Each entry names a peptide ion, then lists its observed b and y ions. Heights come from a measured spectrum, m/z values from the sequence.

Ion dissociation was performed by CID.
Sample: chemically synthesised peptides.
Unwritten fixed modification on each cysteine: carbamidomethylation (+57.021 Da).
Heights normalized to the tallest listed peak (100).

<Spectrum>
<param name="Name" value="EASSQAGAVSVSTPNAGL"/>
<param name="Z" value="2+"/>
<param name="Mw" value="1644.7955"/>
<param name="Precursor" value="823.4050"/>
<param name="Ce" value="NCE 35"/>
<mzs>260.160 288.119 374.203 375.151 471.256 503.210 572.304 574.247 631.268 659.336 702.305 758.404 801.374 845.436 888.406 944.505 987.474 1015.542 1072.563 1074.506 1143.600 1175.554 1271.659 1272.607 1358.691 1386.650 1445.723 1457.687</mzs>
<intensities>1 1 3 3 34 6 18 5 4 87 21 27 100 83 13 26 68 3 7 17 6 14 2 1 2 2 1 1</intensities>
<ion>"y3+" "b3+" "y4+" "b4+" "y5+" "b5+" "y6+" "b6+" "b7+" "y7+" "b8+" "y8+" "b9+" "y9+" "b10+" "y10+" "b11+" "y11+" "y12+" "b12+" "y13+" "b13+" "y14+" "b14+" "y15+" "b15+" "y16+" "b16+"</ion>
</Spectrum>

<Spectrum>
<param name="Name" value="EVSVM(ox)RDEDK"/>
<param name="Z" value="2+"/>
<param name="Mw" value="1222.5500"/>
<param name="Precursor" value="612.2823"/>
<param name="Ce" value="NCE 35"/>
<mzs>229.118 262.140 316.150 391.182 405.177 415.219 417.195 454.711 498.227 506.209 539.229 547.761 562.254 662.310 718.355 809.346 833.382 908.414 962.425 995.446 1077.452 1094.515</mzs>
<intensities>7 63 4 42 14 2 1 13 74 14 14 91 21 17 7 38 74 11 100 47 96 3</intensities>
<ion>"b2+" "y2+" "b3+" "y3+" "y6++" "b4+" "b7++" "y7++" "y8++" "y4+" "b9++" "y9++" "b5+" "y5+" "b6+" "y6+" "b7+" "y7+" "b8+" "y8+" "b9+" "y9+"</ion>
</Spectrum>

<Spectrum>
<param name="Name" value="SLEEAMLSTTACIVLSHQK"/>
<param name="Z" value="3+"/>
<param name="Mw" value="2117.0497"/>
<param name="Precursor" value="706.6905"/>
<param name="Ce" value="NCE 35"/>
<mzs>201.123 250.135 330.166 356.211 412.230 459.209 528.287 530.246 578.811 612.346 629.335 661.286 672.851 711.415 729.393 774.370 794.913 824.499 830.431 861.402 894.953 922.450 959.474 962.450 984.530 986.479 1016.016 1055.567 1063.498 1134.535 1156.614 1257.662 1344.694 1619.802</mzs>
<intensities>1 1 7 2 3 6 4 10 6 7 12 14 34 1 38 10 38 4 29 7 52 3 100 2 2 1 3 2 1 1 1 1 1 1</intensities>
<ion>"b2+" "y4++" "b3+" "y6++" "y3+" "b4+" "y9++" "b5+" "y10++" "y5+" "y11++" "b6+" "y12++" "y6+" "y13++" "b7+" "y14++" "y7+" "y15++" "b8+" "y16++" "b17++" "y17++" "b9+" "y8+" "b18++" "y18++" "y9+" "b10+" "b11+" "y10+" "y11+" "y12+" "b15+"</ion>
</Spectrum>

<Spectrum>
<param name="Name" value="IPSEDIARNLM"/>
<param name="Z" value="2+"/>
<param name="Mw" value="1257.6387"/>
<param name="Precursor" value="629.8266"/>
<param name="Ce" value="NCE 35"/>
<mzs>211.144 263.142 298.176 302.665 359.207 377.185 427.219 481.242 498.759 533.286 542.246 555.301 573.285 604.324 655.330 717.408 726.367 832.435 882.468 961.477 996.511 1048.509 1109.595 1145.562</mzs>
<intensities>2 2 1 1 1 1 5 2 26 11 11 33 100 16 3 12 2 11 5 5 8 17 3 5</intensities>
<ion>"b2+" "y2+" "b3+" "y5++" "y6++" "y3+" "b4+" "y8++" "b9++" "y4+" "b5+" "b10++" "y10++" "y5+" "b6+" "y6+" "b7+" "y7+" "b8+" "y8+" "b9+" "y9+" "b10+" "y10+"</ion>
</Spectrum>